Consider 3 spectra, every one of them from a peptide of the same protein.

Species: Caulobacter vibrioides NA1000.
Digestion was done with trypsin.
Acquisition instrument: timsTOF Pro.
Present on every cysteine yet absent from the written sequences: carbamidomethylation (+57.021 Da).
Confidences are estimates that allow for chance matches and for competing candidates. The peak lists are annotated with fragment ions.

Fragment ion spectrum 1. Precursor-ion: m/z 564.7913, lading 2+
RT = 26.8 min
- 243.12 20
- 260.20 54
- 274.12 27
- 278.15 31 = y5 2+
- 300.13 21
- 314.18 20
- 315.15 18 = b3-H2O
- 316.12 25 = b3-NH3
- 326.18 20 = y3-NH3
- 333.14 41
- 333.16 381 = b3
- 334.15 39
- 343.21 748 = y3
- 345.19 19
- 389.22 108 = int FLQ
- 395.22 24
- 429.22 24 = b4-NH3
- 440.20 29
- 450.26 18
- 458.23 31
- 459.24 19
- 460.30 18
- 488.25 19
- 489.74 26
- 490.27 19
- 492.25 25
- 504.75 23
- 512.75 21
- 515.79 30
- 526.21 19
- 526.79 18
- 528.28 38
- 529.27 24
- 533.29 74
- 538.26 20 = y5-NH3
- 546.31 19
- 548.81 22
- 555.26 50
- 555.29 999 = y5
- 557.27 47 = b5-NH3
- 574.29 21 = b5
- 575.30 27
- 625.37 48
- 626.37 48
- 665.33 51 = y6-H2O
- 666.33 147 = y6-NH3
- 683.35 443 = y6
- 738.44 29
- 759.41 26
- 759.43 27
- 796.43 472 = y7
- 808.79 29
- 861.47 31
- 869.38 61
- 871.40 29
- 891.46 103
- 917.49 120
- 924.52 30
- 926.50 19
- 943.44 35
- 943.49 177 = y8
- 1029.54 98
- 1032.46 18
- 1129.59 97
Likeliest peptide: NAFLQPDPAR
Match confidence: 99%

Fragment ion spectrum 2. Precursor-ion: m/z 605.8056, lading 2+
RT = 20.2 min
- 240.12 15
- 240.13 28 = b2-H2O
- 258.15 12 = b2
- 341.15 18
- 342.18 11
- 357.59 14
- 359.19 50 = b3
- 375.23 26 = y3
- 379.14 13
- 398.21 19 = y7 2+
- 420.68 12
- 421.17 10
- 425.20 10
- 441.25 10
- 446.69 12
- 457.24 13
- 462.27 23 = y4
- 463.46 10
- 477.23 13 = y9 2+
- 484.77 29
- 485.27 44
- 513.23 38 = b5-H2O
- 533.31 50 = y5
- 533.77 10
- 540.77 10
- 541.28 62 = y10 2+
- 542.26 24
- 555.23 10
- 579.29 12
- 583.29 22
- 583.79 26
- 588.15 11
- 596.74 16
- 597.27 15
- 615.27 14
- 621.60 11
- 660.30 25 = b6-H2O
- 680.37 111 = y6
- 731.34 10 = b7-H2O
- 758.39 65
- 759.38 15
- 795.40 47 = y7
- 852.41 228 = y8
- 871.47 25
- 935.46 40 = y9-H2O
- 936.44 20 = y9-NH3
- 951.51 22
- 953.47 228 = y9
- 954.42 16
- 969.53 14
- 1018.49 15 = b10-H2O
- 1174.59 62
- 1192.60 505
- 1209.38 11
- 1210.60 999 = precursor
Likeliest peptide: EKTGDFASSLR
Match confidence: 99%

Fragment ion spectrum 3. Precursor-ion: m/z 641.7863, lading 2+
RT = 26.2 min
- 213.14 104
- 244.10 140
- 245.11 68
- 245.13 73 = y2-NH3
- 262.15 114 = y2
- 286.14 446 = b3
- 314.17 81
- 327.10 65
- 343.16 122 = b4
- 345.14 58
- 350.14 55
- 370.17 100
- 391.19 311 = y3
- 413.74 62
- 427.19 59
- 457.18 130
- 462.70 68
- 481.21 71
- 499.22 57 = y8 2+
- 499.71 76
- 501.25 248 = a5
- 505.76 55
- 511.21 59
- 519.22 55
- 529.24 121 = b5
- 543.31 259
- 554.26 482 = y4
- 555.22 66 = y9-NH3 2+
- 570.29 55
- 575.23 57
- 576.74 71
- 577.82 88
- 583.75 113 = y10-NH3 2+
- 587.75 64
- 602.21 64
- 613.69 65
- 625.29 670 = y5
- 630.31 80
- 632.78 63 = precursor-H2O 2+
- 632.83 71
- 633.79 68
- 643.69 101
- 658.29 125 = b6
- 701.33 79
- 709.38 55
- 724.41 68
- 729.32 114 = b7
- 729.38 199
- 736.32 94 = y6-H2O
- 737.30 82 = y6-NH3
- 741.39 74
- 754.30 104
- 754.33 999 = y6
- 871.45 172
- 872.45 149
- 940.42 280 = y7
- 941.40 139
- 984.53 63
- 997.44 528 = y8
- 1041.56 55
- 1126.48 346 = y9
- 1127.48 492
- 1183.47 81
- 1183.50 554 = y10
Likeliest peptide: VGEGWEAYESR
Match confidence: 99%
Probably mixed in: EIGLAAGEPPTTK (2+), giving y5 543.31, y7 729.38, y9 871.45, y10 984.53, y11 1041.56

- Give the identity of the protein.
  Protein FlbA (flbA, P21296).

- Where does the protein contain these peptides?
  EKTGDFASSLR (102-112), VGEGWEAYESR (280-290), NAFLQPDPAR (419-428).

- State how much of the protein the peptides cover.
  The peptides include 32 of the 596 residues of the protein (5%).